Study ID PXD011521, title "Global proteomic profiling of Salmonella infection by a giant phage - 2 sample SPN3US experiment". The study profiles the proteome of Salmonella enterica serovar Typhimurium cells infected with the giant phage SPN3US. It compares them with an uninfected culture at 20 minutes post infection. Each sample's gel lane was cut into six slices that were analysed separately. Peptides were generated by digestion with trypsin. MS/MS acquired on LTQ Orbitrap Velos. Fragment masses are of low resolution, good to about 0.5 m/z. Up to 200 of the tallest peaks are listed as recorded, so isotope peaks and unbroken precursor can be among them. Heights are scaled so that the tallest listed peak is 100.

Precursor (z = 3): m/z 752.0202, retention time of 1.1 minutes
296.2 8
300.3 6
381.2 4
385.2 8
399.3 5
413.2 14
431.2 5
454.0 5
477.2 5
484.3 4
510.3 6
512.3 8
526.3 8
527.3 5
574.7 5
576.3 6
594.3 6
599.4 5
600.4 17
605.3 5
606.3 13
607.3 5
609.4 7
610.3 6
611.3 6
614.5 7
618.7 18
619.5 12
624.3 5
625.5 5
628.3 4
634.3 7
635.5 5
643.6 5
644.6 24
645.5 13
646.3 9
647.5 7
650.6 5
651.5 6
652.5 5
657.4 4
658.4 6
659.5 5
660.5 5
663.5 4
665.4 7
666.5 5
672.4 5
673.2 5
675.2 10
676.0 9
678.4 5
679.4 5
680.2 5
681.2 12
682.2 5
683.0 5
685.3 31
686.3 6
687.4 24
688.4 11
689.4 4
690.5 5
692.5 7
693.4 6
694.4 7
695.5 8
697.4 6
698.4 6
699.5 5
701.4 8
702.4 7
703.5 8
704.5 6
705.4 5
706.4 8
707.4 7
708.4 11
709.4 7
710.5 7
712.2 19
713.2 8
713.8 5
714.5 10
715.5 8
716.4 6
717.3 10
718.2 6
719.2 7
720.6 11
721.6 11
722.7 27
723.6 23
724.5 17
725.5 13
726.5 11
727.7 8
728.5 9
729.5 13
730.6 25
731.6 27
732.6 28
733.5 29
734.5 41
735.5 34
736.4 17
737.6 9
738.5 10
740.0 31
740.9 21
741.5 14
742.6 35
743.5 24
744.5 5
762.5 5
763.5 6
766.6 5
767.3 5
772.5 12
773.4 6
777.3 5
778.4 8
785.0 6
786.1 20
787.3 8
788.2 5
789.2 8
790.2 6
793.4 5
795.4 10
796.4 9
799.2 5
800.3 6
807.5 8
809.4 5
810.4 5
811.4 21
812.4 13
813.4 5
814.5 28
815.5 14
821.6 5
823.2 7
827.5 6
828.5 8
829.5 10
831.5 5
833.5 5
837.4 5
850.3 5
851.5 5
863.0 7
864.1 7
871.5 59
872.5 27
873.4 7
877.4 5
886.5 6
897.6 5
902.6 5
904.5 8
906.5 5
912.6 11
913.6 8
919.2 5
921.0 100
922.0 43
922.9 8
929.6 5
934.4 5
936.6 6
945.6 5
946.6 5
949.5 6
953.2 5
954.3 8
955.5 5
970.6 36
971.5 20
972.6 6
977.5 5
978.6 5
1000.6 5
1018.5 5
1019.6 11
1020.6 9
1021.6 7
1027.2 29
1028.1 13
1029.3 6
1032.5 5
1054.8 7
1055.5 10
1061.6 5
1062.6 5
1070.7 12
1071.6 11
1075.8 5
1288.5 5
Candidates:
* ISLVVNYDIPM[+15.9949]DSESYVHR at M+1, 0.80
Neutral mass: 2253.039 Da (M+1 peak)
Peak assignments: 877.4 is y7 | 618.7 is y10^2 | 675.2 is y11^2 | 814.5 is y13^2 | 871.5 is y14^2 | 921.0 is y15^2 | 970.6 is y16^2 | 1027.2 is y17^2 | 685.3 is y17^3 | 1070.7 is y18^2 | 413.2 is b4 | 512.3 is b5 | 904.5 is b8 | 732.6 is b13^2 or y12^2 | 772.5 is b7-17 or y6-18